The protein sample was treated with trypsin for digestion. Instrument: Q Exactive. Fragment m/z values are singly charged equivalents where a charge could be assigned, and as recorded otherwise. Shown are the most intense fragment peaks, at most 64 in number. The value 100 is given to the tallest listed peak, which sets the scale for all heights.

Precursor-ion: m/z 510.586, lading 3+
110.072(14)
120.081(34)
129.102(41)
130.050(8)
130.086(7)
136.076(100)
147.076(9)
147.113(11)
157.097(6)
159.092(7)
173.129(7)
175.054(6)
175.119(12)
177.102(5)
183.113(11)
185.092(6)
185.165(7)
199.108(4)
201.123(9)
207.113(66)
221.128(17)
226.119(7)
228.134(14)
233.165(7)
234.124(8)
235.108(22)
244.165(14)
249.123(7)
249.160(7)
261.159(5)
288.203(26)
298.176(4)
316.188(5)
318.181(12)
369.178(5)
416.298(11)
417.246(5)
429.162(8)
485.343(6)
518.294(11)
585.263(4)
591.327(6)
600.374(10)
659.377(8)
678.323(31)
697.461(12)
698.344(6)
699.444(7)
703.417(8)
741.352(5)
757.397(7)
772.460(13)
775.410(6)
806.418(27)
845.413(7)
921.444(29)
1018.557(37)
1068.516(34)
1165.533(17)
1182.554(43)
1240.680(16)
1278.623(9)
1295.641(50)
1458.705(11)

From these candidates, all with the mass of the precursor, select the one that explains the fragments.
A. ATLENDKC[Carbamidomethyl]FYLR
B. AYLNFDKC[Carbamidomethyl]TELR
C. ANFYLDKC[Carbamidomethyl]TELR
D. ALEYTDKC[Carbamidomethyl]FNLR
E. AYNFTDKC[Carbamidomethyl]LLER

Answer: B
Ion types: b and y; matched: 4 for A, 12 for B, 8 for C, 4 for D and 6 for E.

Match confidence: 99%
Assigned peaks:
175.119 y1
288.203 y2
417.246 y3
518.294 y4
678.323 y5
806.418 y6
921.444 y7
1068.516 y8
1182.554 y9
1295.641 y10
1458.705 y11
235.108 b2
1165.533 y9-NH3
1278.623 y10-NH3
207.113 a2
228.134 int LN
120.081 immonium F
136.076 immonium Y